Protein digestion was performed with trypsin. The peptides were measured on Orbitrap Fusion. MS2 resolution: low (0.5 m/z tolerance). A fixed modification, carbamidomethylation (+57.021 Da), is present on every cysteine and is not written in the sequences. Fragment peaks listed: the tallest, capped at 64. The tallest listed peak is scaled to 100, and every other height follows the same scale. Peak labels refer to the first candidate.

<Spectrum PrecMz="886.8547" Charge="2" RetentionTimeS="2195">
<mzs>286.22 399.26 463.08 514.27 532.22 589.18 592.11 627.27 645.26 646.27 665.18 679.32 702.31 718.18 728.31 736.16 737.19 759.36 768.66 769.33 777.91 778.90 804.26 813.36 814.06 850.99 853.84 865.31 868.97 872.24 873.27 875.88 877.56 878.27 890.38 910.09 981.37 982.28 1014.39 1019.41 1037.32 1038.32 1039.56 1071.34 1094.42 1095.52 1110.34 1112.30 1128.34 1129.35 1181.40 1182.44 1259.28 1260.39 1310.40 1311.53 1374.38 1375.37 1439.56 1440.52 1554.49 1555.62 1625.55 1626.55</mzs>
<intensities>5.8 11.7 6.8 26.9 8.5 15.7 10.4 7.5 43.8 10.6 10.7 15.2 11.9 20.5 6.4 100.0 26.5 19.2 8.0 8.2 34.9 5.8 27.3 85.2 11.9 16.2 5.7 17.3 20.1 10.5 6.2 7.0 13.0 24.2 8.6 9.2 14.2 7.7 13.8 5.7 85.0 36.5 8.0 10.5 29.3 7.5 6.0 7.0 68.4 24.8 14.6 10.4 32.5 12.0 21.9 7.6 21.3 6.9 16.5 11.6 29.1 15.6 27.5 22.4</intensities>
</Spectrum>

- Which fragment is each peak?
  286.22,b3
399.26,b4
463.08,y4
514.27,b5
592.11,y5
627.27,b6-H2O
645.26,b6
646.27,b6 13C
702.31,b7
718.18,y7-H2O
736.16,y7
737.19,y7 13C
759.36,b8
865.31,y8-H2O
872.24,b9-H2O
890.38,b9
1014.39,y9
1019.41,b10-H2O
1037.32,b10
1038.32,b10 13C
1071.34,y10
1094.42,b11
1095.52,b11 13C
1110.34,y11-H2O
1128.34,y11
1129.35,y11 13C
1181.40,b12
1182.44,b12 13C
1259.28,y12
1260.39,y12 13C
1310.40,b13
1311.53,b13 13C
1374.38,y13
1375.37,y13 13C
1439.56,b14
1440.52,b14 13C
1554.49,b15
1555.62,b15 13C
1625.55,b16
1626.55,b16 13C

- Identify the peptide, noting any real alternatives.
  AVDLDMGGMFGSEEDAE [high, 99%]

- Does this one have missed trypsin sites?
  No missed cleavages.

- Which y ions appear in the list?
  y4, y5, y7, y9, y10, y11, y12 and y13.

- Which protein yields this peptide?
  UPF0342 protein B2M23_07760 (B2M23_07760, A0AAC9QTI2), residues 105 to 121.